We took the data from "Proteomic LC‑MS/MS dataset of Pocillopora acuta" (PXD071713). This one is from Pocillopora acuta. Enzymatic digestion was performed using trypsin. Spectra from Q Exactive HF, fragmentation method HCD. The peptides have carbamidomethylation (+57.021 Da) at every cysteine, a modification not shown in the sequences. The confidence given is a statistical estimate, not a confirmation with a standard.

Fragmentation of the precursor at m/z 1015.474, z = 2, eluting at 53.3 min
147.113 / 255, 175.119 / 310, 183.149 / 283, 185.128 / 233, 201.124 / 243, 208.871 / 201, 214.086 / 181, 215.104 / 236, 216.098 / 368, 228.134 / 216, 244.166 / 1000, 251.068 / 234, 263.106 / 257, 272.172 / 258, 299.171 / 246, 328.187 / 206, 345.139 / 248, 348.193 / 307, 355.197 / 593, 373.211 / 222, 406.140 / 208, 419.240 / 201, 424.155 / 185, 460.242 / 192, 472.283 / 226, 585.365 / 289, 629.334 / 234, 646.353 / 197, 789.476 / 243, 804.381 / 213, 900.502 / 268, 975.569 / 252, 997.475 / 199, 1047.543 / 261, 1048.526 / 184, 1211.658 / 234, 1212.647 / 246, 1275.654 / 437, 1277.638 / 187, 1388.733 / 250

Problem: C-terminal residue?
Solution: Residue: lysine (K).

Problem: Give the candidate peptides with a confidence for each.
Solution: SMEYMIDLM[+15.9949]SDIIVEPK
Assignment confidence: secure
Other candidates: nothing close

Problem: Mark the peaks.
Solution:
147.113 → y1
244.166 → y2
373.211 → y3
472.283 → y4
585.365 → y5
900.502 → y8
1047.543 → y9
1275.654 → y11
1388.733 → y12
355.197 → y3-H2O
1211.658 → y11-CH4SO
629.334 → y11-H2O 2+
424.155 → MEY internal

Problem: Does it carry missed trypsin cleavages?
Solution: No site was missed.

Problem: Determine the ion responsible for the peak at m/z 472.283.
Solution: The ion y4 accounts for m/z 472.283: the last 4 residues (VEPK), charge 1+.

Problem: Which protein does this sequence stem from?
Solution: Choloylglycine hydrolase/NAAA C-terminal domain-containing protein (PMEA_00025239, A0AAU9XLN9, Pocillopora meandrina), residues 37 to 53.

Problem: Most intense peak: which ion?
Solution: It is y2 at m/z 244.166: the last 2 residues (PK), charge 1+.